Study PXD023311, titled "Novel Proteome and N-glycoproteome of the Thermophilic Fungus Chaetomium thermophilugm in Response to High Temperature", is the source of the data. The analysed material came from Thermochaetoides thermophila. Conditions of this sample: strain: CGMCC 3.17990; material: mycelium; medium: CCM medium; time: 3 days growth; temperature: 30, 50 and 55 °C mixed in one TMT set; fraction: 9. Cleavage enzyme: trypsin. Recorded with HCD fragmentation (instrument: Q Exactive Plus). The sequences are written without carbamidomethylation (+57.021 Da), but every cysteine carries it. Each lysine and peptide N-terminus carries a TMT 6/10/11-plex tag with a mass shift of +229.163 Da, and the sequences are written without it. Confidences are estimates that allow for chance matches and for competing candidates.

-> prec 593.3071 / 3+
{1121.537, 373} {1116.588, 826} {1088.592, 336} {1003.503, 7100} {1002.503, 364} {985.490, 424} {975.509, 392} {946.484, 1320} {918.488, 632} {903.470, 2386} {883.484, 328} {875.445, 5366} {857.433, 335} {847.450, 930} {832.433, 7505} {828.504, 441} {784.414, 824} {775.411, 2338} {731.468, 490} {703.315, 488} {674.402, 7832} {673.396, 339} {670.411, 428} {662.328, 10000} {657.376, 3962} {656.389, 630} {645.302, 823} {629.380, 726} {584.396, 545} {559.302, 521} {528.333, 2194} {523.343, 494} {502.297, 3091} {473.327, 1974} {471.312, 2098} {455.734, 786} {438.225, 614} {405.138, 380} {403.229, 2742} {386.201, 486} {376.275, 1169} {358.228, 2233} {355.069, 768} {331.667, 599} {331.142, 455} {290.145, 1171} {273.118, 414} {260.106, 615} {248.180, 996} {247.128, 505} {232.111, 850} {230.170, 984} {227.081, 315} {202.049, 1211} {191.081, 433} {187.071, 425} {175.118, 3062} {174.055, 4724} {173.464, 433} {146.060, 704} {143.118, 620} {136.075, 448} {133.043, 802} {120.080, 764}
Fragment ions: y1 +R at 175.118, y2 +D at 290.145, y3 +L at 403.229, y4 +V at 502.297, y5 +C at 662.328, y5++ at 331.667, y6 +L at 775.411, y7 +G at 832.433, y8 +A at 903.470, y9 +W(diox) at 1121.537, b1 +Q at 358.228, b2 +L at 471.312, b3 +G at 528.333, b4 +E at 657.376, b5 +W(diox) at 875.445, b6 +A at 946.484, b7 +G at 1003.503, b8 +L at 1116.588, y2-NH3 at 273.118, y3-NH3 at 386.201, y5-NH3 at 645.302, b5-H2O at 857.433, b7-H2O at 985.490, a4 at 629.380, a5 at 847.450, a6 at 918.488, a7 at 975.509, a8 at 1088.592, internal-GE at 187.071, internal-CV-CO at 232.111, internal-CV at 260.106, internal-GLC at 331.142, internal-GEW(diox) at 405.138, imm C(cam) at 133.043, cleaved tag at 230.170
Sequence: QLGEW(diox)AGLCVLDR
Confidence: 90%
Lower-ranked matches: nothing close
PTMs: dioxidation on W5; Calculated monoisotopic mass: 1776.9032 Da; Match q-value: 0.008; From protein: 40S ribosomal protein S12 (CTHT_0070080, G0SHH9); Species: Chaetomium thermophilum; Precursor neutral mass: 1776.899 Da